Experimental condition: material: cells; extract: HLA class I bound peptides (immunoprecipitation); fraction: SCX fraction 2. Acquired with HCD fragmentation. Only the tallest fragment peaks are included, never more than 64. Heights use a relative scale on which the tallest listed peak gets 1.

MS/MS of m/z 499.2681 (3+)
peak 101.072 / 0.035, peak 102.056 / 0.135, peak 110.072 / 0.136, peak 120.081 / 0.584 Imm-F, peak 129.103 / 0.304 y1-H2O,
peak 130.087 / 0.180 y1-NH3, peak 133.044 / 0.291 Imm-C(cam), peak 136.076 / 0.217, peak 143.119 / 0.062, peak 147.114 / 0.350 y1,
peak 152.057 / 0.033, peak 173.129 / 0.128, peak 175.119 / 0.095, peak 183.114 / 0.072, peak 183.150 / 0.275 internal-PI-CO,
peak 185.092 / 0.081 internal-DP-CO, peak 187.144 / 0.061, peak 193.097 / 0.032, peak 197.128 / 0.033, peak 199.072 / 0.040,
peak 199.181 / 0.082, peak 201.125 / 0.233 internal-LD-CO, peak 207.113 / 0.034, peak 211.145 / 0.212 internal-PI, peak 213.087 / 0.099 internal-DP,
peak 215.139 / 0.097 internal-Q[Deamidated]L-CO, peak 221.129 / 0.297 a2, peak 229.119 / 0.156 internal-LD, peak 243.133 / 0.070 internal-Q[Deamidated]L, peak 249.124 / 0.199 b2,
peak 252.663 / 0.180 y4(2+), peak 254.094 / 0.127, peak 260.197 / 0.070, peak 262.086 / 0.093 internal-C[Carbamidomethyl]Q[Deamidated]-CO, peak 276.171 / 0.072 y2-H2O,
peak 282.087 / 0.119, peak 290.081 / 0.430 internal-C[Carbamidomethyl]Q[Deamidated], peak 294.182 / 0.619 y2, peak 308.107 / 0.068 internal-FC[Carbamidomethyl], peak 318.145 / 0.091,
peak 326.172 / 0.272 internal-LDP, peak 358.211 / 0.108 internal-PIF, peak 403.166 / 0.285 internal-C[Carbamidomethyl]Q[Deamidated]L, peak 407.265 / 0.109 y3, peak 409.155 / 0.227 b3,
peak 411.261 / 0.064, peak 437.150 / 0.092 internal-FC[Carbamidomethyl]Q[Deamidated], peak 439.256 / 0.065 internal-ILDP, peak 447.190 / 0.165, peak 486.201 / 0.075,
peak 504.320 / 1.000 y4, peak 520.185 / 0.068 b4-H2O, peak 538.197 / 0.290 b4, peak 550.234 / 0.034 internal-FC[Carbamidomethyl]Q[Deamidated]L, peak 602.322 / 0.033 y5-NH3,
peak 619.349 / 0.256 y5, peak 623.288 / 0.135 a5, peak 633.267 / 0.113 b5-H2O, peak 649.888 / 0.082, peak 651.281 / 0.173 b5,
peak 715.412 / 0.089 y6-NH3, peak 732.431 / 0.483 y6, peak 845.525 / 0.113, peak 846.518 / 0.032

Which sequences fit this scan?
TFC[Carbamidomethyl]Q[Deamidated]LILDPIFK 99%

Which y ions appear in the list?
y1, y2, y3, y4, y5 and y6.

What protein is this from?
Elongation factor 2 (EEF2, P13639), residues 288 to 299.

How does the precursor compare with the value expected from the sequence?
The calculated m/z comes out at 499.2670, for an error of +2.2 ppm.

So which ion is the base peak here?
At m/z 504.320 the ion is y4, which denotes the last 4 residues (PIFK), charge 1+.